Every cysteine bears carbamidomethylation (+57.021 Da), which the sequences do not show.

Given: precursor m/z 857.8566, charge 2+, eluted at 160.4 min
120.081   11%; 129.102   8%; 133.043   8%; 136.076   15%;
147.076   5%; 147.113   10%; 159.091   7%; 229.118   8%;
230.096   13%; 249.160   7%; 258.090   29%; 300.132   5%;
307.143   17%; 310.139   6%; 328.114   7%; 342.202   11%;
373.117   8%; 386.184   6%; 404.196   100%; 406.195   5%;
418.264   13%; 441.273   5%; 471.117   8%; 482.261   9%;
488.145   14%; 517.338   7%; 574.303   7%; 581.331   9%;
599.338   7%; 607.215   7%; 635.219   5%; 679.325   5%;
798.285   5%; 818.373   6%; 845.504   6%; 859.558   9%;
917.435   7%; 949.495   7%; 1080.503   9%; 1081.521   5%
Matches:
* CPDDFYVEDGIPCK: 0.99
Mods: only the fixed ones
Precursor mass error: -1.6 ppm
Matched intensity: 68%
From protein: Disintegrin and metalloproteinase domain-containing protein 29 (ADAM29, Q9UKF5)
Species: Homo sapiens
Fragment ions:
- imm F, 120.08
- y1-18, 129.10
- a1, 133.04
- imm Y, 136.08
- y1, 147.11
- internal-VE, 229.12
- a2, 230.10
- b2, 258.09
- y2, 307.14
- internal-PDD, 328.11
- b3, 373.12
- y3-18, 386.18
- y3, 404.20
- b4, 488.15
- y5, 574.30
- a5, 607.22
- b5, 635.22
- y7, 818.37
- y8, 917.44
- y9, 1080.50

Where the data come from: Sample from Homo sapiens. Sample details: material: ejaculated spermatozoa. Digested with trypsin. Fragmentation = HCD.